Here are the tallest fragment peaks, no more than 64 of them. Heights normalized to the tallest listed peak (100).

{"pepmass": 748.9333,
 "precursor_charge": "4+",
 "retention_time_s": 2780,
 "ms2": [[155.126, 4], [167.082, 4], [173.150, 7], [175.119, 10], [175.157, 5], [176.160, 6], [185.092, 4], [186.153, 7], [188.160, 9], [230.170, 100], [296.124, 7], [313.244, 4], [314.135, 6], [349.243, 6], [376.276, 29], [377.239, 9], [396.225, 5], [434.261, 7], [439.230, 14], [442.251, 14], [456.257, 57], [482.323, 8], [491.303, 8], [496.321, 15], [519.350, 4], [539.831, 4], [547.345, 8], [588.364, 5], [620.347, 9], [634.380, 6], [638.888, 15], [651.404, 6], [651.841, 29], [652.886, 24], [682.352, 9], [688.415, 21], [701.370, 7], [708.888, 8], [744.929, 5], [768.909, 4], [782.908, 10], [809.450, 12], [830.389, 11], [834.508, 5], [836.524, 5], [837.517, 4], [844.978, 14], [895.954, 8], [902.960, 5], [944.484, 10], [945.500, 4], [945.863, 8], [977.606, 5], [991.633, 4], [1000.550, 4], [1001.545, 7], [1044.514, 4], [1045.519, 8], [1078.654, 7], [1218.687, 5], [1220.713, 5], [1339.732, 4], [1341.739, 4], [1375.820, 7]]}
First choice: [TMT6plex]-FGLSK[TMT6plex]PSEPSEPTVTK[TMT6plex]EDK[TMT6plex] (99%)
Precursor error: +3.4 ppm | Matched intensity: 49% | Bonds covered: 14 of 18 | From protein: Titin (Ttn, A2ASS6) | Position in protein: 32989-33007 | Species: Mus musculus | Precursor neutral mass: 2991.704 Da
Peak assignments:
- 230.17: whole tag
- 376.28: y1+
- 652.89: b8++
- 688.42: y8++
- 496.32: b5++
- 844.98: y11++
- 809.45: b11++
- 377.24: b1+
- 620.35: y3+
- 547.35: b3+
- 491.30: y2+
- 1375.82: y8+
- 434.26: b2+
- 1078.65: y5+
- 1001.55: y14++
- 296.12: internal PSE-H2O
- 314.14: internal PSE
- 634.38: b4+
- 349.24: a1+
- 744.93: b10++
- 977.61: y4+
- 588.36: b7++
- 519.35: a3+
- 539.83: y5++
- 991.63: b5+
Apparently also in the isolation window: [TMT6plex]-PDSWDK[TMT6plex]DVYPEPPSR (3+), giving y1+ 175.12, b2+ 442.25, y4+ 456.26, y6+ 682.35, b5+ 830.39, y8+ 944.48

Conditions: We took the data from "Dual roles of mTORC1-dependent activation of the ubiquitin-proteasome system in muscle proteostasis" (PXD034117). The sample was taken from Mus musculus. Recorded for this sample: material: skeletal muscle. Digestion was done with trypsin. Instrument of acquisition: Q Exactive HF.